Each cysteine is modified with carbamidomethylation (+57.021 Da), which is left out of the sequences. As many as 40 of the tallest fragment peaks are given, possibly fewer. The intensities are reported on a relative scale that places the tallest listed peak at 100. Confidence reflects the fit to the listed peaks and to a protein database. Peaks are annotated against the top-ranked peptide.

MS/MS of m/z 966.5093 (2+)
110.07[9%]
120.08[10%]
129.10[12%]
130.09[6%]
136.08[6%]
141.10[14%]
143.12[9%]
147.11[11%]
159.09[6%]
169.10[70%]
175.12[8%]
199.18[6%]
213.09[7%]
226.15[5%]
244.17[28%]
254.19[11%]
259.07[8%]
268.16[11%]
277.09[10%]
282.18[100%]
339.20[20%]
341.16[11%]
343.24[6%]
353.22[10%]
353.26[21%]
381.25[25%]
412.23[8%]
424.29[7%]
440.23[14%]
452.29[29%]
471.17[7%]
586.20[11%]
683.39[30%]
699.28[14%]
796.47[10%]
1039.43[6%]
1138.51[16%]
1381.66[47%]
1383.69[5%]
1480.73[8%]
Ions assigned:
| m/z | ion |
|---|---|
| 147.11 | y1 +K |
| 244.17 | y2 +P |
| 343.24 | y3 +V |
| 683.39 | y6 +PGW |
| 796.47 | y7 +L |
| 1381.66 | y12 |
| 1480.73 | y13 +V |
| 268.16 | b3 +AVP |
| 339.20 | b4 +A |
| 452.29 | b5 +I |
| 129.10 | y1-H2O |
| 130.09 | y1-NH3 |
| 226.15 | y2-H2O |
| 143.12 | a2 |
| 424.29 | a5 |
| 282.18 | internal PAI |
| 341.16 | internal PGW |
| 381.25 | internal VPAI |
| 440.23 | internal PGWV |
| 471.17 | internal PDEE |
| 586.20 | internal PDEED |
| 699.28 | internal PDEEDL |
| 159.09 | imm. W |
Candidate: AVPAIVPDEEDLPGWVPK (0.98)
Modifications: none | Molecular formula: C90H138N20O27 | Calculated mass: 1931.0040 Da | Share of listed intensity explained: 65% | Cleavages seen: 9 of 17 | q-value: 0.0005 | Precursor neutral mass: 1931.004 Da | Peptide ends: one end was not made by the enzyme | Residues whose order the peaks leave open: A1-P3, P7-D11, P13-W15

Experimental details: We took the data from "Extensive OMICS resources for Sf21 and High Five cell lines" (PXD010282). The study covers Spodoptera frugiperda and Trichoplusia ni. Conditions of this sample: strain: Sf21; material: cells; extract: tryptic peptides, high pH reversed-phase prefractionated; method: MaxQuant Andromeda peak list, HCD FTMS. The proteins had been digested by trypsin. Fragment peaks have been charge-reduced to 1+ wherever their charge could be determined.